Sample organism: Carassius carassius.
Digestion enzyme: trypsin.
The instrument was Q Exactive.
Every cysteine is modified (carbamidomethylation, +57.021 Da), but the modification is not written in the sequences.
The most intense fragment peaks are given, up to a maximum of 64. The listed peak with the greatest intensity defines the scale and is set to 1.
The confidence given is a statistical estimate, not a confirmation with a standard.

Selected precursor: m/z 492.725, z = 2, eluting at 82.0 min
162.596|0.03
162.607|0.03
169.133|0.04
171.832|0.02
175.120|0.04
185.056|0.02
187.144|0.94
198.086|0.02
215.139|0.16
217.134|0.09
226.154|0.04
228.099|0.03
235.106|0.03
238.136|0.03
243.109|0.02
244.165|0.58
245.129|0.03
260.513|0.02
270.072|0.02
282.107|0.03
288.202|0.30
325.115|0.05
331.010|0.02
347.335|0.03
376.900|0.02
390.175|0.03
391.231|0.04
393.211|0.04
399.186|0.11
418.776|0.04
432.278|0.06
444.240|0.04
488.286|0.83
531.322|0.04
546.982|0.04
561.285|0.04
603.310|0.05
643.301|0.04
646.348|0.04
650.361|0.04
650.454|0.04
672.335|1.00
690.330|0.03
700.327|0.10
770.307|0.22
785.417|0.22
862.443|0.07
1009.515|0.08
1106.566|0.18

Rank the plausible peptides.
TLS(ph)DPFPK (99%)

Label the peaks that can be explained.
- 672.335: y6-H3PO4
- 187.144: a2
- 488.286: y4
- 244.165: y2
- 770.307: y6
- 785.417: y7-H3PO4
- 215.139: b2
- 399.186: b4-H3PO4
- 217.134: int. PF-CO
- 603.310: y5
- 643.301: b6-H3PO4
- 226.154: y2-H2O
- 391.231: y3
- 393.211: y7-H3PO4++
- 245.129: int. PF

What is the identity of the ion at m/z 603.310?
The identity of the m/z 603.310 peak is y5: the last 5 residues (DPFPK), charge 1+.